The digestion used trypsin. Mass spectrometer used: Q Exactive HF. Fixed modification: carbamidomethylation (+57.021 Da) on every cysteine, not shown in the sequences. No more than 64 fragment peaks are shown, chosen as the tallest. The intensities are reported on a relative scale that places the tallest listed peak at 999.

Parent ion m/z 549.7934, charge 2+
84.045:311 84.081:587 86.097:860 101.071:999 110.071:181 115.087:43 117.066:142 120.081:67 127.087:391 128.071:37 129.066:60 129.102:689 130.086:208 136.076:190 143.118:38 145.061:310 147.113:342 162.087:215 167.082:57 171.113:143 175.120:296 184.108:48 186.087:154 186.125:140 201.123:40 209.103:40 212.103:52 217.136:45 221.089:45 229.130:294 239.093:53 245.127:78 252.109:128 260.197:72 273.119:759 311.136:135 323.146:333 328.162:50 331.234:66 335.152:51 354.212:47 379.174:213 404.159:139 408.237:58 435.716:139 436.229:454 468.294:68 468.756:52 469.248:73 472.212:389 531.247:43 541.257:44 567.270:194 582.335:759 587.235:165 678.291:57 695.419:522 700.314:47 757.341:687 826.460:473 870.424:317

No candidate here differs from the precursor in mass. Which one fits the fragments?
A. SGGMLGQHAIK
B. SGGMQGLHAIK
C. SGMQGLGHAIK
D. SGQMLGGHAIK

SGQMLGGHAIK, option D.

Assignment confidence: probable
Peak labels: 147.11 y1 +K, 260.20 y2 +I, 331.23 y3 +A, 468.29 y4 +H, 582.34 y6 +GG, 695.42 y7 +L, 826.46 y8 +M, 145.06 b2 +SG, 273.12 b3 +Q, 404.16 b4 +M, 129.10 y1-H2O, 130.09 y1-NH3, 469.25 y9-NH3^2+, 117.07 a2, 245.13 a3, 252.11 internal GGH, 323.15 internal GGHA, 84.05 imm Q-NH3, 84.08 imm K-NH3, 86.10 imm L/I, 101.07 imm Q, 110.07 imm H